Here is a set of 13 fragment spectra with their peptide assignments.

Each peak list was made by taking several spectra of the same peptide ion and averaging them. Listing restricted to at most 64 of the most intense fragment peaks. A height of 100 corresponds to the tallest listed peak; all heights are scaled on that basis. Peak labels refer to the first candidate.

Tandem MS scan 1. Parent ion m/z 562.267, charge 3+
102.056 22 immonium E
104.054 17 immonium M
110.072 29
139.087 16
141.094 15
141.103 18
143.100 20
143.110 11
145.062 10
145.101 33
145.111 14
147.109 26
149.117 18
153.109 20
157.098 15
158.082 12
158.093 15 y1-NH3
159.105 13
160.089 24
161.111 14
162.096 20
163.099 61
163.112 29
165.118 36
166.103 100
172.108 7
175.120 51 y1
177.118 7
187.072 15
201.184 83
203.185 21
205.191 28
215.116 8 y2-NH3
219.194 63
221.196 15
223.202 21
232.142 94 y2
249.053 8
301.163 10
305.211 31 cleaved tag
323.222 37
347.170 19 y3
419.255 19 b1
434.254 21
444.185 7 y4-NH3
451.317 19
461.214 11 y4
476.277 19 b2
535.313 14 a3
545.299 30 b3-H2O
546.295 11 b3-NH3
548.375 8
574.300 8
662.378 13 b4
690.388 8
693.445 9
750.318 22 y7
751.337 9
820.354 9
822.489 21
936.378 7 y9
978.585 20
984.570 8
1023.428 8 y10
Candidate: [+304.2054]-NGSVSGEGMTNN[+0.9840]GR
Posterior probability: 0.99
Lower-ranked matches: nothing close
Molecular formula: C58[13C]7H109N22[15N]O27S | Theoretical neutral mass: 1683.7789 Da | Explained intensity: 29% | Bond coverage: 9 of 13 | Residues whose order the peaks leave open: S3-V4, G6-E7, G8-T10

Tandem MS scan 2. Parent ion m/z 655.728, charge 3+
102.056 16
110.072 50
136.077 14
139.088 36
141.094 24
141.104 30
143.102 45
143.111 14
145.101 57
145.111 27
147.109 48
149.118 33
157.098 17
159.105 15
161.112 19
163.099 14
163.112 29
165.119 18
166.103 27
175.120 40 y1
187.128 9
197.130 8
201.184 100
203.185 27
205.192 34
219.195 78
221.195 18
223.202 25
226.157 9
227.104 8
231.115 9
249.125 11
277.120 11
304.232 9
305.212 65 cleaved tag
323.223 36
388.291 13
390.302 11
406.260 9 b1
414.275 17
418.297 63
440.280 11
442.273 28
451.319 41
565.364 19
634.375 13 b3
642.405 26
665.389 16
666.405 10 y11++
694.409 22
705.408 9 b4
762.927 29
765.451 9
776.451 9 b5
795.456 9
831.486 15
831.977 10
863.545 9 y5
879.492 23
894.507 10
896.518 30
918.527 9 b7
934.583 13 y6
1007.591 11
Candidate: [+304.2054]-TLDAAAALAAANK[+304.2054]R
Posterior probability: 0.90
Lower-ranked matches: nothing close
Molecular formula: C71[13C]14H149N25[15N]2O25 | Theoretical neutral mass: 1964.1628 Da | Explained intensity: 12% | Bond coverage: 8 of 13 | Source protein: Glycine--tRNA ligase beta subunit (glyS, P00961) | Protein positions: 572-585 | Residues whose order the peaks leave open: L2-D3, A10-K13

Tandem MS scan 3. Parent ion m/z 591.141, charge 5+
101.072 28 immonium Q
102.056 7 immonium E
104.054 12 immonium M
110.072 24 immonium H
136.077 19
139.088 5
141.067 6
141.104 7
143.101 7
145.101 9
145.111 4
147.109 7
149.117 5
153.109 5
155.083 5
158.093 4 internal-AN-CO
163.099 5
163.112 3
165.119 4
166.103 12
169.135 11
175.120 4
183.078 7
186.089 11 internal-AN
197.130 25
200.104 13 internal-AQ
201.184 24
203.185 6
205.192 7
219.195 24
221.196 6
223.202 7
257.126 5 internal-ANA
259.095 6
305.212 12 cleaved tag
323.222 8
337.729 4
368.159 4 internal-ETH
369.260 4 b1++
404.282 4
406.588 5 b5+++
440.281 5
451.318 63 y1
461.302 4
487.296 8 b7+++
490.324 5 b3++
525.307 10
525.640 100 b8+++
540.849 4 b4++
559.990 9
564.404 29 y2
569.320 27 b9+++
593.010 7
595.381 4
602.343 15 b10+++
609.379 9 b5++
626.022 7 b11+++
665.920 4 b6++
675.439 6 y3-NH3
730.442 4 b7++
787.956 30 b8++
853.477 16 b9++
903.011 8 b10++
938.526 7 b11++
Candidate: [+304.2054]-K[+304.2054]IETHLEDMVAQANAQLK[+304.2054]
Posterior probability: 0.99
Lower-ranked matches: nothing close
Molecular formula: C108[13C]21H219N34[15N]3O38S | Theoretical neutral mass: 2950.6678 Da | Explained intensity: 62% | Bond coverage: 12 of 17 | Source protein: Protein YdgA (ydgA, P77804) | Protein positions: 28-45 | Residues whose order the peaks leave open: I2-E3, Q12-Q16

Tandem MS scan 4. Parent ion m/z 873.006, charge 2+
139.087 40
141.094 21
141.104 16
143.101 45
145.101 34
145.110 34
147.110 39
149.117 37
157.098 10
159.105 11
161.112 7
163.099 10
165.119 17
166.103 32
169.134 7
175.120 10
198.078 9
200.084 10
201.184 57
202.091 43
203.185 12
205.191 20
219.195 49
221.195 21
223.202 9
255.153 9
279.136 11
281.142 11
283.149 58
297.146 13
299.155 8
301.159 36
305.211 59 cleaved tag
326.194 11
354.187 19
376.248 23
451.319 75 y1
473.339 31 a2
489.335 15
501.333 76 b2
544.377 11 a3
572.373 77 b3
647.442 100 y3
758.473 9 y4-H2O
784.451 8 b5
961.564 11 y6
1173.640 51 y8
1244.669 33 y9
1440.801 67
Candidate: [+304.2054]-PVAPDANEPVK[+304.2054]
Posterior probability: 0.99
Lower-ranked matches: nothing close
Molecular formula: C64[13C]14H129N19[15N]2O23 | Theoretical neutral mass: 1743.9981 Da | Explained intensity: 38% | Bond coverage: 5 of 10 | Source protein: Lipoyl synthase (lipA, P60716) | Protein positions: 108-118 | Residues whose order the peaks leave open: P1-V2, P4-D5, A6-E8, P9-V10

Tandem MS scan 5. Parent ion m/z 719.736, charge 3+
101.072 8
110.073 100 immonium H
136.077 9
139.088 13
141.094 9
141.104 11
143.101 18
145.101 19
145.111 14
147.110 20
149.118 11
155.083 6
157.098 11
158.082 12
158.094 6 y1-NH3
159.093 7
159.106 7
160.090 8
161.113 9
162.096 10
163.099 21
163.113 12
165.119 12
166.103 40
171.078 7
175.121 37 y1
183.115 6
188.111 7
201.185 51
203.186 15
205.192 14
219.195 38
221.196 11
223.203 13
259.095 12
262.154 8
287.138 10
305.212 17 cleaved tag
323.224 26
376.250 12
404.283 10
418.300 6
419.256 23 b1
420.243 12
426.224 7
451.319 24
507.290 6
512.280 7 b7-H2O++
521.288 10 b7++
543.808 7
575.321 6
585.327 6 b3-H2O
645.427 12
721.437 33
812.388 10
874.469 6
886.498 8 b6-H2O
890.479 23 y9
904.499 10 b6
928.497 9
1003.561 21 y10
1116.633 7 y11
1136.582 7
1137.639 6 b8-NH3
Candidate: [+304.2054]-NPSISTHLLGSNASSVIR
Posterior probability: 0.90
Lower-ranked matches: nothing close
Molecular formula: C85[13C]7H157N28[15N]O30 | Theoretical neutral mass: 2156.1856 Da | Explained intensity: 29% | Bond coverage: 6 of 17 | Source protein: Universal stress protein UP12 (uspG, P39177) | Protein positions: 115-132 | Residues whose order the peaks leave open: P2-T6, G10-I17

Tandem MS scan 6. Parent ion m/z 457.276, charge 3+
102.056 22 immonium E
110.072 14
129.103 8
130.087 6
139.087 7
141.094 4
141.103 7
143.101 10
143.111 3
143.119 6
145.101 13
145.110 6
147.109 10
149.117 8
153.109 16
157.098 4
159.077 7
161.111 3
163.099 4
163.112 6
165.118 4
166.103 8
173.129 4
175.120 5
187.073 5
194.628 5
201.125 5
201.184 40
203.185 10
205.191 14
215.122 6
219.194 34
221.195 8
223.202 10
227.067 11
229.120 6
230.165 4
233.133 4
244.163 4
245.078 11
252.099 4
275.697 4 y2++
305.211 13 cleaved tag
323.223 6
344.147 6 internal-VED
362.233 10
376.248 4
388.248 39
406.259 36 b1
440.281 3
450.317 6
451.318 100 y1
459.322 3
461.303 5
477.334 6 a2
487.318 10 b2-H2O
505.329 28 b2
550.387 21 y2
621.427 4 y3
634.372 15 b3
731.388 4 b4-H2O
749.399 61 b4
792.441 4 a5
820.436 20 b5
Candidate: [+304.2054]-TVEDAVK[+304.2054]
Posterior probability: 0.99
Lower-ranked matches: nothing close
Molecular formula: C46[13C]14H104N14[15N]2O19 | Theoretical neutral mass: 1368.8074 Da | Explained intensity: 46% | Bond coverage: 6 of 6 | Source protein: Integration host factor subunit beta (ihfB, P0A6Y1) | Protein positions: 21-27 | Residues whose order the peaks leave open: none

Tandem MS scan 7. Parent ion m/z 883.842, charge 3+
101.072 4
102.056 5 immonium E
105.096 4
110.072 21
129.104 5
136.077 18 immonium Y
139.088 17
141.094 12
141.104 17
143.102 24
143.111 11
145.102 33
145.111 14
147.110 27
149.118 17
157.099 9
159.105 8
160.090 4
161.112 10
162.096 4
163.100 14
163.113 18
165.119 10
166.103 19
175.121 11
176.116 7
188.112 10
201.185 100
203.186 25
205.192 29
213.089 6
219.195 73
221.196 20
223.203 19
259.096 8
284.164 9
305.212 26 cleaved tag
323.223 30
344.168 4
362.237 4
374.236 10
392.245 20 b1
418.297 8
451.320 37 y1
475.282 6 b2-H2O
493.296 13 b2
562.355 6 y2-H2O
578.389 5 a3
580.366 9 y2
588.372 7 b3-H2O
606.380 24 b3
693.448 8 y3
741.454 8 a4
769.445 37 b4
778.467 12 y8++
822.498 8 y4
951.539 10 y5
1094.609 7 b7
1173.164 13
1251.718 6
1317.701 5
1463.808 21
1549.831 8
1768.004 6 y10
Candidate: [+304.2054]-STLYLPDTAK[+304.2054]EELEK[+304.2054]
Posterior probability: 0.99
Lower-ranked matches: nothing close
Molecular formula: C98[13C]21H197N26[15N]3O37 | Theoretical neutral mass: 2648.5041 Da | Explained intensity: 27% | Bond coverage: 11 of 14 | Source protein: Galactofuranose-binding protein YtfQ (ytfQ, P39325) | Protein positions: 298-312 | Residues whose order the peaks leave open: P6-D7, T8-K10

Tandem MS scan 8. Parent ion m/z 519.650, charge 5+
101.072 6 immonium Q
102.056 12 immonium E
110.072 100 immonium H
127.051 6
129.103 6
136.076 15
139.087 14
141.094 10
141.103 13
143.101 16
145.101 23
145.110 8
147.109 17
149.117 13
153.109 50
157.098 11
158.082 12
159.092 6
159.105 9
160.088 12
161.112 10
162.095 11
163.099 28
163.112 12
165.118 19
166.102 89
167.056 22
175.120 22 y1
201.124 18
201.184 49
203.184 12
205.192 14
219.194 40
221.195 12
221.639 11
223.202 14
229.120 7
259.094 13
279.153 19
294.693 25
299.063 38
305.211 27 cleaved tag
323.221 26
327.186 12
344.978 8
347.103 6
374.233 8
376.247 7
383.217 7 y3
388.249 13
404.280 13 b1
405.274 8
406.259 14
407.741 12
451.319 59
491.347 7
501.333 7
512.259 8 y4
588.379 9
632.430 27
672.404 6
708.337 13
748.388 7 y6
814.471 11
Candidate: [+304.2054]-VDLDGNPC[+57.0215]GELDEQHVEHAR
Posterior probability: 0.90
Lower-ranked matches: nothing close
Molecular formula: C100[13C]7H168N33[15N]O39S | Theoretical neutral mass: 2593.2134 Da | Explained intensity: 17% | Bond coverage: 5 of 19 | Source protein: RNA chaperone ProQ (proQ, P45577) | Protein positions: 81-100 | Residues whose order the peaks leave open: D2-Q14, H15-V16, H18-A19

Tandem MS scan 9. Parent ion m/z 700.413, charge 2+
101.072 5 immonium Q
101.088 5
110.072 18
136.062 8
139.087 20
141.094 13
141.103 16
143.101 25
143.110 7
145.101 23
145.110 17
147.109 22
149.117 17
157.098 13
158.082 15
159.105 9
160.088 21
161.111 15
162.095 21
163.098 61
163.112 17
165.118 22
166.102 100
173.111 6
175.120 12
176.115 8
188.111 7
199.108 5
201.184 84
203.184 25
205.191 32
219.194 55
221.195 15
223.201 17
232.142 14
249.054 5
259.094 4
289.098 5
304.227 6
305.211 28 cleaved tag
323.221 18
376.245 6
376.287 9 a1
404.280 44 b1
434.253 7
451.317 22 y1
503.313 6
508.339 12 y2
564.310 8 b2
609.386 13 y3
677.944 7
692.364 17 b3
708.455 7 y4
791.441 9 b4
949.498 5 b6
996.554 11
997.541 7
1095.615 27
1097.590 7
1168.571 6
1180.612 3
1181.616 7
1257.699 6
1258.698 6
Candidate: [+304.2054]-VC[+57.0215]QVTGK[+304.2054]
Posterior probability: 0.90
Lower-ranked matches: nothing close
Molecular formula: C46[13C]14H106N16[15N]2O17S | Theoretical neutral mass: 1398.8114 Da | Explained intensity: 16% | Bond coverage: 6 of 6 | Source protein: Large ribosomal subunit protein bL28 (rpmB, P0A7M2) | Protein positions: 4-10 | Residues whose order the peaks leave open: none

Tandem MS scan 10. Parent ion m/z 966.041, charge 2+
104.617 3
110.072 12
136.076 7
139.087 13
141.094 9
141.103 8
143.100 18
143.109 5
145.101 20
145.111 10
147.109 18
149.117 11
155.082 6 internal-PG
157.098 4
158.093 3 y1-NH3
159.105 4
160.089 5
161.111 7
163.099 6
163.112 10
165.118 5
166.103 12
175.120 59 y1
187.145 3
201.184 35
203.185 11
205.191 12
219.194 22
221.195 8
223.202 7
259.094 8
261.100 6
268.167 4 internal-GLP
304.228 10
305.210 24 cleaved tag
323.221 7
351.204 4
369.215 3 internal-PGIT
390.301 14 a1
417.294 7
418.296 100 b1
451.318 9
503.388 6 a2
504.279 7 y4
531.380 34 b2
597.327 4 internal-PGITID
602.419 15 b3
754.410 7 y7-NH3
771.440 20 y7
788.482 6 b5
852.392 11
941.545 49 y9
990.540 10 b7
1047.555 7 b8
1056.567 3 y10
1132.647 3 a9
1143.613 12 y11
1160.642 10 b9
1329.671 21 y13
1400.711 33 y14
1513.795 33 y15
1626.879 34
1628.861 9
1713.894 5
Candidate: [+304.2054]-LIAGESDGLPGITIDR
Posterior probability: 0.99
Lower-ranked matches: nothing close
Molecular formula: C77[13C]7H143N22[15N]O28 | Theoretical neutral mass: 1930.0678 Da | Explained intensity: 56% | Bond coverage: 10 of 15 | Source protein: Ribosomal RNA large subunit methyltransferase I (rlmI, P75876) | Protein positions: 104-119 | Residues whose order the peaks leave open: G4-E5, P10-I12, T13-D15

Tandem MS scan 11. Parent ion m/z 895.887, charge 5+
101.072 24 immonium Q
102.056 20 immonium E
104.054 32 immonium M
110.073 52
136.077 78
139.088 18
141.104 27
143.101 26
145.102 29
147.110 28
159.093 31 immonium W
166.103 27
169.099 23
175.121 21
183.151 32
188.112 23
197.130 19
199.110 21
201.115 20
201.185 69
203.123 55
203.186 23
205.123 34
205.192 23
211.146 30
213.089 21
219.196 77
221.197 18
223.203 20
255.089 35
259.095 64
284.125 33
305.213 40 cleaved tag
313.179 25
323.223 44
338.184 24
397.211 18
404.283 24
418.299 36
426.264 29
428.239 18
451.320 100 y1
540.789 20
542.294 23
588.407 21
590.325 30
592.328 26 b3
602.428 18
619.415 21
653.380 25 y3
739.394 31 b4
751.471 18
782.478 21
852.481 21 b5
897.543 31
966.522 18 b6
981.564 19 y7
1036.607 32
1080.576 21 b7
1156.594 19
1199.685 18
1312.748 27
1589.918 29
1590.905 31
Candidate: [+304.2054]-TADFINNVMIPDALAIGQFNK[+304.2054]PWSEIGTGLSDK[+304.2054]
Posterior probability: 0.90
Lower-ranked matches: nothing close
Molecular formula: C181[13C]21H320N49[15N]3O59S | Theoretical neutral mass: 4474.3975 Da | Explained intensity: 21% | Bond coverage: 8 of 32 | Source protein: Hydrogenase-1 large chain (hyaB, P0ACD8) | Protein positions: 267-299 | Residues whose order the peaks leave open: T1-D3, V8-I26, G27-L30, S31-D32

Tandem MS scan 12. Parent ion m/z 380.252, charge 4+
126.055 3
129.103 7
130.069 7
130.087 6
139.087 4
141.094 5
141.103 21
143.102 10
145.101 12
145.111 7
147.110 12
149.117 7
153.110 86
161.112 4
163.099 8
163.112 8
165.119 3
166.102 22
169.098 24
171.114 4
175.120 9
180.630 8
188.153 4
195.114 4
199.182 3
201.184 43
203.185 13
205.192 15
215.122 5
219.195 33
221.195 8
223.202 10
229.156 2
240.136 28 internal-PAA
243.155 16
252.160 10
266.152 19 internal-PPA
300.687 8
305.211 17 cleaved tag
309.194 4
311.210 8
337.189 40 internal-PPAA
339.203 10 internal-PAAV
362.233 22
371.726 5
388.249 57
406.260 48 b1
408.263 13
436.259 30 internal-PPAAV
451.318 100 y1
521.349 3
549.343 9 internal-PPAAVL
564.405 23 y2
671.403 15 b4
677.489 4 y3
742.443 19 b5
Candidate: [+304.2054]-TPPAAVLLK[+304.2054]
Posterior probability: 0.99
Lower-ranked matches: nothing close
Molecular formula: C57[13C]14H124N16[15N]2O17 | Theoretical neutral mass: 1516.9802 Da | Explained intensity: 39% | Bond coverage: 6 of 8 | Source protein: Large ribosomal subunit protein uL11 (rplK, P0A7J7) | Protein positions: 73-81 | Residues whose order the peaks leave open: P2-A4

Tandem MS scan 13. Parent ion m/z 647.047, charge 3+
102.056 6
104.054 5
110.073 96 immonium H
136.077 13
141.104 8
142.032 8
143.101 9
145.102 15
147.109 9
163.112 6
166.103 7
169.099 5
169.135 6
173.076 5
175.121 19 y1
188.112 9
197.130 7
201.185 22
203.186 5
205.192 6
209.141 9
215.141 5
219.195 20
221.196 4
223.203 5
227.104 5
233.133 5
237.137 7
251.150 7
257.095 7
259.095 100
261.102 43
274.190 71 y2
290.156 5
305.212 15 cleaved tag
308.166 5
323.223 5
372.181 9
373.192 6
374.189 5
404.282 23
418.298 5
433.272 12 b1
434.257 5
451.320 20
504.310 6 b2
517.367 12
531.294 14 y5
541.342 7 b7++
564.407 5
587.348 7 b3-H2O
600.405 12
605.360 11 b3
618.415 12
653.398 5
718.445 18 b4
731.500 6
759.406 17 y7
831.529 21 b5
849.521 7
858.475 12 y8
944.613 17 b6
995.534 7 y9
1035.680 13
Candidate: [+304.2054]-QATLLLHVIDAADVR
Posterior probability: 0.99
Lower-ranked matches: nothing close
Molecular formula: C79[13C]7H147N24[15N]O25 | Theoretical neutral mass: 1938.1205 Da | Explained intensity: 40% | Bond coverage: 11 of 14 | Source protein: GTPase HflX (hflX, P25519) | Protein positions: 276-290 | Residues whose order the peaks leave open: I9-D10, A11-D13

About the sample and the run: Origin (species): Escherichia coli. Fragmentation was carried out by HCD.